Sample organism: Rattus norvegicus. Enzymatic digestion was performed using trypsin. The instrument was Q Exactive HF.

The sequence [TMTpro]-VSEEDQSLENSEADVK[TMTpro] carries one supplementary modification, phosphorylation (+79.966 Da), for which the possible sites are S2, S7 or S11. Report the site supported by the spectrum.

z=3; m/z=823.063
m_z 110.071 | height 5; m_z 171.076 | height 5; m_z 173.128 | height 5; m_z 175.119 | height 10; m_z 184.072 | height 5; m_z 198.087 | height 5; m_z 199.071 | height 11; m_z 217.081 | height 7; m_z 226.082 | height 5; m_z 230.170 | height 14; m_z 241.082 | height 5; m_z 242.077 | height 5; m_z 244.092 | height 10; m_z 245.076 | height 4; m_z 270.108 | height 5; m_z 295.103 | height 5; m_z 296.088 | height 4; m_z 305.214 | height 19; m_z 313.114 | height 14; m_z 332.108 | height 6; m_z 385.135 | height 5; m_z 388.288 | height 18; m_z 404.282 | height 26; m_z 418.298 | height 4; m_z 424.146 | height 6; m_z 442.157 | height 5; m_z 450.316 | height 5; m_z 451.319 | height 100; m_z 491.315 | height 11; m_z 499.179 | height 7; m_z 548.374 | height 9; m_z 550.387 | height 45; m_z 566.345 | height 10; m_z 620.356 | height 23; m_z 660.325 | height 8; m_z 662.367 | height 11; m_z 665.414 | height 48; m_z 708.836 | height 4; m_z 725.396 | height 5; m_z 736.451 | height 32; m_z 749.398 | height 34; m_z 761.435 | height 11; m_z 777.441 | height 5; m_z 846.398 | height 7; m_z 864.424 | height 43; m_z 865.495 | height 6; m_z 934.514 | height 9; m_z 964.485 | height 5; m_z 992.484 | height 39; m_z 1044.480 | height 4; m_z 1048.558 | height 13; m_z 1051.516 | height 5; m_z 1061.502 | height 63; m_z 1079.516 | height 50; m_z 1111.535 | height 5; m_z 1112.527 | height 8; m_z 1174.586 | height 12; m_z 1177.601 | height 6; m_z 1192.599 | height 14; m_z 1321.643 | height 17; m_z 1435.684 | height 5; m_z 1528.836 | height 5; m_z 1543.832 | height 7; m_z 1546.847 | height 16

Fits S11, not S7: b7 at 1079.516, b8 at 1192.599 and b9 at 1321.643. S11, not S2, is consistent with b5 at 864.424, b6 at 992.484 and b7 at 1079.516. Site: S11. Peptide: [TMTpro]-VSEEDQSLENS[Phospho]EADVK[TMTpro].

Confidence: 99%
Fragment ions: 451.319 y1, 550.387 y2, 665.414 y3, 736.451 y4, 865.495 y5, 404.282 b1, 491.315 b2, 620.356 b3, 749.398 b4, 864.424 b5, 992.484 b6, 1079.516 b7, 1192.599 b8, 1321.643 b9, 1435.684 b10, 934.514 y6-H3PO4, 1048.558 y7-H3PO4, 1177.601 y8-H3PO4, 1061.502 b7-H2O, 1174.586 b8-H2O, 964.485 a6, 1051.516 a7, 199.071 SE-H2O internal, 217.081 SE internal, 244.092 DQ internal, 245.076 ED internal, 305.214 cleaved tag